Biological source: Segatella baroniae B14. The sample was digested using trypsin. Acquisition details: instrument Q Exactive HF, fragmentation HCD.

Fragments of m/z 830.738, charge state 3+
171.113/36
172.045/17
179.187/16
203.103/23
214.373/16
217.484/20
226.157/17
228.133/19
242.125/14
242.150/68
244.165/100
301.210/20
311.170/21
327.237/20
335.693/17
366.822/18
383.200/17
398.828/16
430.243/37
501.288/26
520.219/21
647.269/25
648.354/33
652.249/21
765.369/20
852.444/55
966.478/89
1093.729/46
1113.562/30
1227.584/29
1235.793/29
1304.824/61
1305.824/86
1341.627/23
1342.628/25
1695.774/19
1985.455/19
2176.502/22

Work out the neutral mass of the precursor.
Subtract 1.00728 from the m/z and multiply the result by 3: 2489.192 Da.

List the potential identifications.
TTYGDNLTGLLNNFNGFFAWPK (99%)

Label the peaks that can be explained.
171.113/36 [internal GL]
172.045/17 [?]
179.187/16 [?]
203.103/23 [b2]
214.373/16 [?]
217.484/20 [?]
226.157/17 [y2-H2O]
228.133/19 [internal NL]
242.125/14 [?]
242.150/68 [?]
244.165/100 [y2]
301.210/20 [?]
311.170/21 [?]
327.237/20 [?]
335.693/17 [?]
366.822/18 [?]
383.200/17 [?]
398.828/16 [?]
430.243/37 [y3]
501.288/26 [y4]
520.219/21 [?]
647.269/25 [?]
648.354/33 [y5]
652.249/21 [b6]
765.369/20 [?]
852.444/55 [y7]
966.478/89 [y8]
1093.729/46 [?]
1113.562/30 [y9]
1227.584/29 [y10]
1235.793/29 [?]
1304.824/61 [?]
1305.824/86 [?]
1341.627/23 [y11]
1342.628/25 [y11 isotope]
1695.774/19 [b16]
1985.455/19 [?]
2176.502/22 [?]

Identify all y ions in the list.
y2, y3, y4, y5, y7, y8, y9, y10 and y11.

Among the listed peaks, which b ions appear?
b2, b6 and b16.

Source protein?
Outer membrane protein (PBR_0332, D8DXY3), residues 401 to 422.